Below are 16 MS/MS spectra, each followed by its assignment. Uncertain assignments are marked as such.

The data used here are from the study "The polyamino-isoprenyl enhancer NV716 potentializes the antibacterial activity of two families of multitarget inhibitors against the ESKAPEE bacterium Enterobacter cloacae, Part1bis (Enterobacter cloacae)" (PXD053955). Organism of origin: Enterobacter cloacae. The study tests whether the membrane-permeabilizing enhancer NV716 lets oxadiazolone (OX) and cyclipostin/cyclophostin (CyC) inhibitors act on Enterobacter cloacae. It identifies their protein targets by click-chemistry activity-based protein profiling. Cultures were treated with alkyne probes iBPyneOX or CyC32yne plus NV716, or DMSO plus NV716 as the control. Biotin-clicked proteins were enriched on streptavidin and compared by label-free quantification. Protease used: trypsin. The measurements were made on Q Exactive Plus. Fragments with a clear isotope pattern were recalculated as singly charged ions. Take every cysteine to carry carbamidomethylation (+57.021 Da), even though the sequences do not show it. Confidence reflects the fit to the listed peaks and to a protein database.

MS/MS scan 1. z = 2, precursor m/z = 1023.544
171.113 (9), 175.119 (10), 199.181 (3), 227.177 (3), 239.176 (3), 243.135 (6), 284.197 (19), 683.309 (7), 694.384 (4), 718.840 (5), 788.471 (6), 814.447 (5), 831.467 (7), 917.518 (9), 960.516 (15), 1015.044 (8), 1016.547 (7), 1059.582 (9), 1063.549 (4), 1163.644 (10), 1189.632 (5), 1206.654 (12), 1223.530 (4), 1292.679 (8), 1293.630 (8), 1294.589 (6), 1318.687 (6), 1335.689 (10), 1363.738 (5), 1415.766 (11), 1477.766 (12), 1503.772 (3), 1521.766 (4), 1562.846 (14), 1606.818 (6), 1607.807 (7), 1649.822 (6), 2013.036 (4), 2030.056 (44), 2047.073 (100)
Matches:
1) VALIENAEFVEGSDK[Carbamyl]LLR (75%)
Neutral mass: 2045.073 Da
Matched peaks: 171.113: b2, 175.119: y1, 284.197: b3, 694.384: b7-NH3, 814.447: y7-NH3, 831.467: y7, 960.516: y8, 1015.044: parent-NH3++, 1059.582: y9, 1189.632: y10-NH3, 1206.654: y10, 1335.689: y11, 1649.822: y14

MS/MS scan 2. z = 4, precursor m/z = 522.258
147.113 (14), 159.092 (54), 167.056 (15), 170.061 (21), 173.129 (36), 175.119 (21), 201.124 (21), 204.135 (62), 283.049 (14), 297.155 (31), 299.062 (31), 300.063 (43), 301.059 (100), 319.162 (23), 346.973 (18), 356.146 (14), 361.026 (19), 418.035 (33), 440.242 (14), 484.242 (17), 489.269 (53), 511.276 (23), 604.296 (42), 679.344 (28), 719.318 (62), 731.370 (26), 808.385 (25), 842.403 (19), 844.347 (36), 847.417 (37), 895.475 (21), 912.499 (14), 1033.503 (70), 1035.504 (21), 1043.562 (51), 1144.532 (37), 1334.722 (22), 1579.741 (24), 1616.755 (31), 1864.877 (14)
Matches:
1) QGGVKPEEVEWKDN[Deamidated]GLDGK (99%)
Elemental formula: C90H140N24O33; Neutral mass: 2085.003 Da
Matched peaks: 147.113: y1, 159.092: imm(W), 204.135: y2, 319.162: y3, 356.146: int. PEE, 484.242: int. KPEE, 489.269: y5, 604.296: y6, 679.344: b7-NH3, 719.318: y7, 808.385: b8-NH3, 847.417: y8, 1033.503: y9, 1035.504: b10-H2O, 1144.532: y10-H2O, 1579.741: b14-H2O, 1616.755: y14, 1864.877: b17-H2O

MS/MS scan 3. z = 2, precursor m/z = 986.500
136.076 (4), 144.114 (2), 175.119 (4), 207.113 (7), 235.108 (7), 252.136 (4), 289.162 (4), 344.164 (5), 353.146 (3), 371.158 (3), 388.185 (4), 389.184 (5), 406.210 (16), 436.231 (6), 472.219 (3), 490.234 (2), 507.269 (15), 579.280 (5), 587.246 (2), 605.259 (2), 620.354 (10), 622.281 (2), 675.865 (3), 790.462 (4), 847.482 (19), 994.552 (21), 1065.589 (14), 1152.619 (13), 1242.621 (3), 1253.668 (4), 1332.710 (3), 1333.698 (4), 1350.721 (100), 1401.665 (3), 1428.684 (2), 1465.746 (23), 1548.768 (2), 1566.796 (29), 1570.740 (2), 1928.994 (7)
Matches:
1) AYK[Carbamyl]TDPTSAFGGIIAFNR (90%)
Elemental formula: C89H134N24O27; Neutral mass: 1970.985 Da
Matched peaks: 136.076: imm(Y), 175.119: y1, 207.113: a2, 235.108: b2, 289.162: y2, 388.185: int. K[Carbamyl]TD, 389.184: b3-NH3, 406.210: b3, 436.231: y3, 490.234: b4-NH3, 507.269: y4, 605.259: b5-NH3, 620.354: y5, 622.281: b5, 675.865: y13++, 790.462: y7, 847.482: y8, 994.552: y9, 1065.589: y10, 1152.619: y11, 1253.668: y12, 1332.710: y13-H2O, 1333.698: y13-NH3, 1350.721: y13, 1465.746: b14, 1566.796: y15

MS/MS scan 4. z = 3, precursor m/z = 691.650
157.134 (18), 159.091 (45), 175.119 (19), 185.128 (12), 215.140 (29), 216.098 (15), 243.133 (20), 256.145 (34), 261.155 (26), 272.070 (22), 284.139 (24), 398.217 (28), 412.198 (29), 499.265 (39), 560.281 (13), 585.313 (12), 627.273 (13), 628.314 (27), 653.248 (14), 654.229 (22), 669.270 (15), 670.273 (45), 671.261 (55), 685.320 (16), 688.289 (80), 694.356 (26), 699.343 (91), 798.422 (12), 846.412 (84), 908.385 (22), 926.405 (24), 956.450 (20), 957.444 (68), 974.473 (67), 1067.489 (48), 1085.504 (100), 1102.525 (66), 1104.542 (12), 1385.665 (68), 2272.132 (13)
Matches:
1) QCK[Carbamyl]NNPWQQFAETHNK (80%)
2) [Carbamyl]-QCKNNPWQQFAETHNK (10%)
Protein's organism: Enterobacter cloacae; Neutral mass: 2071.928 Da
Matched peaks for the leading candidate: 159.091: imm(W), 256.145: int. PW-CO, 261.155: y2, 272.070: b2-NH3, 284.139: int. PW, 398.217: y3, 412.198: int. PWQ, 499.265: y4, 628.314: y5, 670.273: b5-H2O, 671.261: b5-NH3, 688.289: b5, 699.343: y6, 846.412: y7, 957.444: y8-NH3, 974.473: y8, 1085.504: y9-NH3, 1102.525: y9, 1385.665: y11

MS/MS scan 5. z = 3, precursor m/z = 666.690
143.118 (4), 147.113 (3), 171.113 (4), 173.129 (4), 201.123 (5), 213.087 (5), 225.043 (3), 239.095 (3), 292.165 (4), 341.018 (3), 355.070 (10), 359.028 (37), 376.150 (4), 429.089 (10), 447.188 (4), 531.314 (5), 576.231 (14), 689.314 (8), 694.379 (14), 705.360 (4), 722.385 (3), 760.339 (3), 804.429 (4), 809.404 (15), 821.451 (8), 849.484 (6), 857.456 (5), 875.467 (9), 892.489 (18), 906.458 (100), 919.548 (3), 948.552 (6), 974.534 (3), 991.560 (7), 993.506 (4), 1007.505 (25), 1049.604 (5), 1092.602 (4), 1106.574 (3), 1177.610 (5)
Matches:
1) YKGTK[Carbamyl]TVAVTPDYAEIAK (80%)
2) YK[Carbamyl]GTKTVAVTPDYAEIAK (10%)
Neutral mass: 1997.048 Da
Matched peaks for the leading candidate: 143.118: int. VA-CO, 147.113: y1, 171.113: int. VA, 201.123: y2-NH3, 213.087: int. PD, 292.165: b2, 376.150: int. PDY, 447.188: int. PDYA, 531.314: y5, 576.231: int. PDYAE, 689.314: int. PDYAEI, 694.379: y6, 705.360: b6-NH3, 722.385: b6, 804.429: b7-NH3, 809.404: y7, 821.451: b7, 875.467: b8-NH3, 892.489: b8, 906.458: y8, 974.534: b9-NH3, 991.560: b9, 1007.505: y9, 1092.602: b10, 1106.574: y10, 1177.610: y11

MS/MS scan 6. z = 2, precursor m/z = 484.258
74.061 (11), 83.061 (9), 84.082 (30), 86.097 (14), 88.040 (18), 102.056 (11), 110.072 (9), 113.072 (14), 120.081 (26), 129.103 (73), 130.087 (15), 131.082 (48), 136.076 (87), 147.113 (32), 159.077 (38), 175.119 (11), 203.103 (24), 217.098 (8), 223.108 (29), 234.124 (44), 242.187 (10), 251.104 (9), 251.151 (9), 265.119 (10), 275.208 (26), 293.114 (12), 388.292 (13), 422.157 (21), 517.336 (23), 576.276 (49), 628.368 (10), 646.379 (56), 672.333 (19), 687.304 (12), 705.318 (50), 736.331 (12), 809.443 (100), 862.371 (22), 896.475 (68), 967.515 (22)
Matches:
1) ASYEEIKK (99%)
Elemental formula: C43H70N10O15; Neutral mass: 966.501 Da
Matched peaks: 84.082: imm(K-NH3), 86.097: imm(L/I), 102.056: imm(E), 129.103: y1-H2O, 130.087: y1-NH3, 131.082: a2, 136.076: imm(Y), 147.113: y1, 159.077: b2, 223.108: int. SY-CO, 242.187: int. IK, 251.104: int. SY, 265.119: int. YE-CO, 275.208: y2, 293.114: int. YE, 388.292: y3, 422.157: int. YEE, 517.336: y4, 628.368: y5-H2O, 646.379: y5, 809.443: y6, 896.475: y7, 967.515: parent

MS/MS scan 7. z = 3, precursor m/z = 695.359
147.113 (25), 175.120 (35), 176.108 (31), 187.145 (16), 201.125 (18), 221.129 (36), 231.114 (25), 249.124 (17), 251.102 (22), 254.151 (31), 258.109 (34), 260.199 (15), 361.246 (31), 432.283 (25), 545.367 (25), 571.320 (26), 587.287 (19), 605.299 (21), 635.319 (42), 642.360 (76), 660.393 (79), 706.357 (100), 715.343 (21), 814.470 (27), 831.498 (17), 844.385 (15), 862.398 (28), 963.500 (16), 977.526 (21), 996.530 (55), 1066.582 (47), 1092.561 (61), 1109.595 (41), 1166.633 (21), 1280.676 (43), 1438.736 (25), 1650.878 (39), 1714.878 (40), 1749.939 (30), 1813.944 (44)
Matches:
1) FTAEGVQEIDYK[Carbamyl]DIATLK (90%)
Elemental formula: C93H146N22O32; Protein's organism: Enterobacter cloacae; Neutral mass: 2083.055 Da
Matched peaks: 147.113: y1, 221.129: a2, 231.114: b2-H2O, 249.124: b2, 258.109: int. QE, 260.199: y2, 361.246: y3, 432.283: y4, 545.367: y5, 587.287: b6-H2O, 605.299: b6, 660.393: y6, 715.343: b7-H2O, 814.470: y7-NH3, 831.498: y7, 844.385: b8-H2O, 862.398: b8, 977.526: y8-NH3, 1092.561: y9-NH3, 1109.595: y9

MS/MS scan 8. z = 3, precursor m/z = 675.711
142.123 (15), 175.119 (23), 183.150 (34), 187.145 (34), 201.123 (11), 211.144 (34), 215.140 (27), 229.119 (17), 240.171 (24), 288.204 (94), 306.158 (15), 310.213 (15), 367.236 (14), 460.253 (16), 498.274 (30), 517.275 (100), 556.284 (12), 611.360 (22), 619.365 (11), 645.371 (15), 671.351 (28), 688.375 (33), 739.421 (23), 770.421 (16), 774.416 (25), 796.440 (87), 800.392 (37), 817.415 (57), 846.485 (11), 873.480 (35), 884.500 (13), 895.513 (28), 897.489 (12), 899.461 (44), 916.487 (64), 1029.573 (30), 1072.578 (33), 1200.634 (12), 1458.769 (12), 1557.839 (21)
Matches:
1) ITPIVGMLQGVVEK[Carbamyl]GGDLR (90%)
Elemental formula: C88H153N25O27S; Protein's organism: Enterobacter cloacae; Neutral mass: 2024.111 Da
Matched peaks: 175.119: y1, 183.150: int. PI-CO, 187.145: a2, 201.123: int. VE-CO, 211.144: int. PI, 215.140: b2, 229.119: int. VE, 288.204: y2, 310.213: int. PIV, 367.236: int. PIVG, 460.253: y4, 498.274: int. PIVGM, 517.275: y5, 611.360: int. PIVGML, 671.351: y6-NH3, 688.375: y6, 800.392: y7-NH3, 817.415: y7, 897.489: y17-NH3++, 899.461: y8-NH3, 916.487: y8, 1072.578: y10, 1200.634: y11

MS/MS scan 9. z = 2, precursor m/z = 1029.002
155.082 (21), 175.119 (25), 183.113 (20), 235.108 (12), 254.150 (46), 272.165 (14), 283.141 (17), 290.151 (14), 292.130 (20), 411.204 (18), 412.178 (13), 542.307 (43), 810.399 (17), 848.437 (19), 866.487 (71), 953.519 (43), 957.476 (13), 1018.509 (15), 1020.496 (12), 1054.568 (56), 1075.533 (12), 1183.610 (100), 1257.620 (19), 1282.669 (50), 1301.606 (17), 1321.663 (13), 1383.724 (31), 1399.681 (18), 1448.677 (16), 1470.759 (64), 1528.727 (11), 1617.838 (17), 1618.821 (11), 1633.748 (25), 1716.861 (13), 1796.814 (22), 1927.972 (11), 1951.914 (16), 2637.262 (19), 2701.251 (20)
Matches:
1) YAGFFSTVETSPLNPAQAR isolated at M+1 (90%)
Elemental formula: C93H138N24O29; Protein's organism: Enterobacter cloacae; Neutral mass: 2055.989 Da (M+1 peak)
Matched peaks: 175.119: y1, 235.108: b2, 283.141: int. NPA, 292.130: b3, 542.307: y5, 866.487: y8, 953.519: y9, 1054.568: y10, 1183.610: y11, 1282.669: y12, 1383.724: y13, 1470.759: y14, 1617.838: y15

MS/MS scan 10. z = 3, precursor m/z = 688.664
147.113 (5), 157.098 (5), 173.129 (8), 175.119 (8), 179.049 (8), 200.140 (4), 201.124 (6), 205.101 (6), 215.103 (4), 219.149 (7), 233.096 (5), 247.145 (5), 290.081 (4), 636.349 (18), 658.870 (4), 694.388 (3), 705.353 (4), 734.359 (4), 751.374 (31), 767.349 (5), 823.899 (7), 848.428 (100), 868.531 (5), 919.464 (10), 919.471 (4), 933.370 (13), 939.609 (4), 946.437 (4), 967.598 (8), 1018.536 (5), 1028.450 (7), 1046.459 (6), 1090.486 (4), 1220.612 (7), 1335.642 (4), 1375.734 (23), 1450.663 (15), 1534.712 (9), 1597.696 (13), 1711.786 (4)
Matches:
1) TVACNSNGELVAPN[Deamidated]GSIGFR (90%)
Elemental formula: C86H138N26O31S; Protein's organism: Enterobacter cloacae; Neutral mass: 2062.970 Da
Matched peaks: 173.129: a2, 175.119: y1, 201.124: b2, 636.349: y6, 751.374: y7, 848.428: y8, 919.464: y9, 933.370: b9, 1018.536: y10, 1028.450: b10-H2O, 1046.459: b10

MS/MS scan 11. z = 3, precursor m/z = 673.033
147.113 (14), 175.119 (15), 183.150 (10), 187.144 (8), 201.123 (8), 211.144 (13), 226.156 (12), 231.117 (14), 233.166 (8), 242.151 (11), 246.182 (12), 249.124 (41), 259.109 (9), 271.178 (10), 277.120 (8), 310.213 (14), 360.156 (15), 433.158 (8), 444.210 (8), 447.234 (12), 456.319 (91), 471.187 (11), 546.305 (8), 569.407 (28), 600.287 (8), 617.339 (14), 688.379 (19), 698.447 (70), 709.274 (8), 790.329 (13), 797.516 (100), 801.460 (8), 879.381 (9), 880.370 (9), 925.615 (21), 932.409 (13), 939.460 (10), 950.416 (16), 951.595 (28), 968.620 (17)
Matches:
1) EFTESDVAAVK[Carbamyl]VELPLVK (90%)
Elemental formula: C91H149N21O30; Protein's organism: Enterobacter cloacae; Neutral mass: 2016.077 Da
Matched peaks: 147.113: y1, 183.150: int. LP-CO, 211.144: int. LP, 242.151: int. VAA, 246.182: y2, 249.124: a2, 259.109: b2-H2O, 271.178: int. VK[Carbamyl], 277.120: b2, 310.213: int. PLV, 360.156: b3-H2O, 433.158: int. TESD, 456.319: y4, 569.407: y5, 698.447: y6, 709.274: b6, 790.329: b7-H2O, 797.516: y7, 879.381: b8, 932.409: b9-H2O, 950.416: b9, 951.595: y8-NH3, 968.620: y8

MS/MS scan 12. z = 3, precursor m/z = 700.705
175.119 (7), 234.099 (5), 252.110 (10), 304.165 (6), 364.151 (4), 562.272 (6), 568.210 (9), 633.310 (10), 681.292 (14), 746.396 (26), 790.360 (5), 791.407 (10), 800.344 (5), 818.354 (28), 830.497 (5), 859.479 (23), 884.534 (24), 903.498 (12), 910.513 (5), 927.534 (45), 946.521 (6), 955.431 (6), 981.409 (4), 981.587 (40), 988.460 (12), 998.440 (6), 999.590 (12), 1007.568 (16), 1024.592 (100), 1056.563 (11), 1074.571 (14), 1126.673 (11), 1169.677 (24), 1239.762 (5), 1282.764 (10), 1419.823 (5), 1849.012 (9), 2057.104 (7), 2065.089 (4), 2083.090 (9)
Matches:
1) GGHSGGDIHLGLGNANK[Carbamyl]LLAR (35%)
Neutral mass: 2099.093 Da
Matched peaks: 175.119: y1, 234.099: b3-H2O, 252.110: b3, 568.210: b7, 681.292: b8, 790.360: a9, 800.344: b9-H2O, 818.354: b9, 988.460: b11, 1169.677: y11, 1282.764: y12, 1419.823: y13, 1849.012: y18

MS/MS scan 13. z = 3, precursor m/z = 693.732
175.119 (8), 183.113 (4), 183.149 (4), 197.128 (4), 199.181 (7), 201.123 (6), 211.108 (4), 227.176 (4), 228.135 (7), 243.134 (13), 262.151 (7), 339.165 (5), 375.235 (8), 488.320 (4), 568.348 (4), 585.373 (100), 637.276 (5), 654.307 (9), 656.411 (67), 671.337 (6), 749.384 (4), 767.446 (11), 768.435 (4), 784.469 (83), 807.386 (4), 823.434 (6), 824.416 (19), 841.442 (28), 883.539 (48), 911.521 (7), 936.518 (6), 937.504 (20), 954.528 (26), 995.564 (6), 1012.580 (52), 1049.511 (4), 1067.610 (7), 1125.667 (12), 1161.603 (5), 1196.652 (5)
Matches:
1) QLEEK[Carbamyl]LGLIEVQAPILSR (85%)
Elemental formula: C92H159N25O29; Neutral mass: 2078.174 Da
Matched peaks: 175.119: y1, 183.113: int. LS-H2O, 199.181: int. LI-CO, 201.123: int. LS, 227.176: int. LI, 228.135: int. VQ, 243.134: int. LE, 262.151: y2, 375.235: y3, 488.320: y4, 568.348: y5-NH3, 585.373: y5, 654.307: b5-NH3, 656.411: y6, 671.337: b5, 767.446: y7-NH3, 784.469: y7, 823.434: b7-H2O, 824.416: b7-NH3, 841.442: b7, 883.539: y8, 936.518: b8-H2O, 937.504: b8-NH3, 954.528: b8, 1012.580: y9, 1067.610: b9, 1125.667: y10, 1196.652: b10

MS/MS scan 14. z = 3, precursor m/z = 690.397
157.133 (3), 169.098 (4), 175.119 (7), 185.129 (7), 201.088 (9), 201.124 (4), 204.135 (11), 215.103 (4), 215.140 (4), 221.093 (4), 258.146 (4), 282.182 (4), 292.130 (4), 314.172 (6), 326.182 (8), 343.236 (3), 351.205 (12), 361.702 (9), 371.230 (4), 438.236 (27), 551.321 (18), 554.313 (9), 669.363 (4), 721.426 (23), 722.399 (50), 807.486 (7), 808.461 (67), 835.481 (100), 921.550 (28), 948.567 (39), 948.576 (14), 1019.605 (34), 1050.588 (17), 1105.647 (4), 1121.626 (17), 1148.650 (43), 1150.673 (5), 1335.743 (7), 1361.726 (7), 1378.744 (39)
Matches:
1) RPK[Carbamyl]EPAILAEISGIISFGK (85%)
Elemental formula: C94H157N25O27; Protein's organism: Enterobacter cloacae; Neutral mass: 2068.169 Da
Matched peaks: 157.133: int. AI-CO, 169.098: int. PA, 185.129: int. AI, 201.088: int. AE, 201.124: int. IS, 204.135: y2, 258.146: int. ISG, 282.182: int. PAI, 292.130: int. SFG, 314.172: int. LAE, 326.182: b5++, 351.205: y3, 361.702: b6++, 371.230: int. ISGI, 438.236: y4, 551.321: y5, 554.313: b4, 721.426: y7, 722.399: b6, 807.486: a7, 808.461: y8, 835.481: b7, 921.550: y9, 948.567: b8, 1019.605: b9, 1050.588: y10, 1121.626: y11, 1148.650: b10

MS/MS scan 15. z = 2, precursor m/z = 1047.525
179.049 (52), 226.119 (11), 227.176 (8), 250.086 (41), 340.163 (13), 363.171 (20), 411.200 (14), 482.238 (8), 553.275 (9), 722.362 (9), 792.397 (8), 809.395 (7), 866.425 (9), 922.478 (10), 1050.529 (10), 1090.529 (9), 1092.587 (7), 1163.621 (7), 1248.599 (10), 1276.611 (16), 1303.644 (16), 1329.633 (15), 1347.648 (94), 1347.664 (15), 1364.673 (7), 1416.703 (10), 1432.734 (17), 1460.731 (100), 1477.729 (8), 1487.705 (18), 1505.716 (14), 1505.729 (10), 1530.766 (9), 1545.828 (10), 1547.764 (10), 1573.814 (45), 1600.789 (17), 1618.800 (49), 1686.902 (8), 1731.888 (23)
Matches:
1) SAPGANAAAVAEHTWALILAC (90%)
Elemental formula: C92H144N26O28S; Neutral mass: 2093.035 Da
Matched peaks: 179.049: y1, 226.119: int. APG, 250.086: y2, 340.163: int. PGAN, 363.171: y3, 411.200: int. PGANA, 482.238: int. PGANAA, 792.397: b10-H2O, 1248.599: b14, 1477.729: a16, 1487.705: b16-H2O, 1505.716: b16, 1600.789: b17-H2O, 1618.800: b17, 1731.888: b18

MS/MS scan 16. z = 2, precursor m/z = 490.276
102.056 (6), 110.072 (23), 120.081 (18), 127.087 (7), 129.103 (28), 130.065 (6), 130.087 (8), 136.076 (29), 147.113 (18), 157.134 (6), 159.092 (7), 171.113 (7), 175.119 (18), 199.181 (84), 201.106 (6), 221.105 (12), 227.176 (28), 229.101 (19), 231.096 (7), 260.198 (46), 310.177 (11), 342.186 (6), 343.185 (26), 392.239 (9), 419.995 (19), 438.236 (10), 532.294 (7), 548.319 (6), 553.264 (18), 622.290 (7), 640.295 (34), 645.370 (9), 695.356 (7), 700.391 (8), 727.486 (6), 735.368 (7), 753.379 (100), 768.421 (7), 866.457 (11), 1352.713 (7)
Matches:
1) LILSN[Deamidated]QYK (98%)
Elemental formula: C45H74N10O14; Neutral mass: 978.537 Da
Matched peaks: 129.103: y1-H2O, 130.087: y1-NH3, 136.076: imm(Y), 147.113: y1, 199.181: a2, 227.176: b2, 310.177: y2, 438.236: y3, 553.264: y4, 622.290: y5-H2O, 640.295: y5, 735.368: y6-H2O, 753.379: y6, 866.457: y7